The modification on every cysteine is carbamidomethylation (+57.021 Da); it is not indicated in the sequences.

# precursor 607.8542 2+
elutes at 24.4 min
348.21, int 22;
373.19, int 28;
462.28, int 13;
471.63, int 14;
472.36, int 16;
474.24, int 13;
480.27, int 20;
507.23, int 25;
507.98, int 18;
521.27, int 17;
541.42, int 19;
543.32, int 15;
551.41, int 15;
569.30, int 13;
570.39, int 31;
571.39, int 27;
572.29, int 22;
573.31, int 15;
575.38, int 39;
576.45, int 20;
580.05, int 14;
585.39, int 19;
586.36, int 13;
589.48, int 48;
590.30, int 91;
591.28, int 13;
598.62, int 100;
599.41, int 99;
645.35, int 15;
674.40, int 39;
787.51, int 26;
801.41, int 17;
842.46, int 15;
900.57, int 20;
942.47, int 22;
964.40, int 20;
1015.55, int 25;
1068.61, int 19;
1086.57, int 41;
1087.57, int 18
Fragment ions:
- 373.19: y3 +PEK
- 474.24: y4 +T
- 575.38: y5 +T
- 674.40: y6 +V
- 787.51: y7 +I
- 900.57: y8 +L
- 1015.55: y9 +D
- 1086.57: y10 +A
- 541.42: b5
- 842.46: b8 +VTT
- 1068.61: b10 +PE
- 598.62: prec-H2O^2+
- 576.45: y5 iso1
- 1087.57: y10 iso1
Proposed peptide: KADLIVTTPEK
Reliability: 99%
Modifications: none | Molecular formula: C54H95N13O18 | Precursor error: +1.7 ppm | Share of listed intensity explained: 39% | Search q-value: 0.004 | Precursor neutral mass: 1213.694 Da | Cleavage: one end was not made by the enzyme | Order not shown by the fragments: P9-E10

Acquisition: Recorded for this sample: run type: standard; material: synthetic tryptic peptide pool. Instrument: Orbitrap Fusion ETD; fragmentation: CID. Fragment masses are of low resolution, good to about 0.5 m/z. No biological sample was used; the peptides were synthesised.